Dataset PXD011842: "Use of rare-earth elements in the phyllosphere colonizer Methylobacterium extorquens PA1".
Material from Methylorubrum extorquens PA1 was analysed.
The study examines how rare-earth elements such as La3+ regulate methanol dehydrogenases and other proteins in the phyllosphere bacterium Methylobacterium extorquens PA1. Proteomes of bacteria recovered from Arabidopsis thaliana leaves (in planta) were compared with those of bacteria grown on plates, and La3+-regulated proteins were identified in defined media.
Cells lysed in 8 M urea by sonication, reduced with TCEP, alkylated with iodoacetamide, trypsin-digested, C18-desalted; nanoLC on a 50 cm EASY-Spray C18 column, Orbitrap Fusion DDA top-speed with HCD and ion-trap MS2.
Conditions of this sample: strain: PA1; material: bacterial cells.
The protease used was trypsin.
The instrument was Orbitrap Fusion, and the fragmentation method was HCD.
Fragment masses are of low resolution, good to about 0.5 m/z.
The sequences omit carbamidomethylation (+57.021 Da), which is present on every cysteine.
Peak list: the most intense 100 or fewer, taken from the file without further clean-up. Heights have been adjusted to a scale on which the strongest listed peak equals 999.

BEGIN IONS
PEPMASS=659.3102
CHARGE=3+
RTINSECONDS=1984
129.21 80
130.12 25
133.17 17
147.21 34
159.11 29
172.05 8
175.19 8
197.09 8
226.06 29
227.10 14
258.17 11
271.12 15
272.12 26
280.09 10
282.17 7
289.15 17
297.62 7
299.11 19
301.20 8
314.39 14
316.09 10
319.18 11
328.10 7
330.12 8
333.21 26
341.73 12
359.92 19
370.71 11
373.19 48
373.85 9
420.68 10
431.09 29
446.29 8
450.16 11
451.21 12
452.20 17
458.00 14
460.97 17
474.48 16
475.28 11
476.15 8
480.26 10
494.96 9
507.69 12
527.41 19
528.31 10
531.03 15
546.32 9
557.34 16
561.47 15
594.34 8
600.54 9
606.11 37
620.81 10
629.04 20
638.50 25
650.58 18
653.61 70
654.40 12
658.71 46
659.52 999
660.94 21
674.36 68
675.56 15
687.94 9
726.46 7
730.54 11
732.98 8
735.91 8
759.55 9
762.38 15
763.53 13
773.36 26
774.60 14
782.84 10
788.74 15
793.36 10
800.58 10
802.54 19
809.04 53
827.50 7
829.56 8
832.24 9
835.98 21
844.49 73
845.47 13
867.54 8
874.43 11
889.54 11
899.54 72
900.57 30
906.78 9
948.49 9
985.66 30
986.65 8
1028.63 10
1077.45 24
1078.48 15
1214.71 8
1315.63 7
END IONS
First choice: CKAAGNCWEPKPGFPEK
Reliability: confident, 99%
Matched intensity: 29%
Bond coverage: 11 of 16
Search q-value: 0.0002
Matched peaks: 147.21 -> y1, 373.19 -> y3, 674.36 -> y6, 899.54 -> y8, 1028.63 -> y9, 1214.71 -> y10, 687.94 -> y11++, 773.36 -> y13++, 809.04 -> y14++, 844.49 -> y15++, 606.11 -> y16+++, 289.15 -> b2, 431.09 -> b4, 762.38 -> b7, 948.49 -> b8, 1077.45 -> b9, 129.21 -> y1-H2O, 258.17 -> y2-H2O, 271.12 -> b2-H2O, 272.12 -> b2-NH3, 653.61 -> precursor-H2O+++, 159.11 -> imm W, 900.57 -> y8 13C, 1078.48 -> b9 13C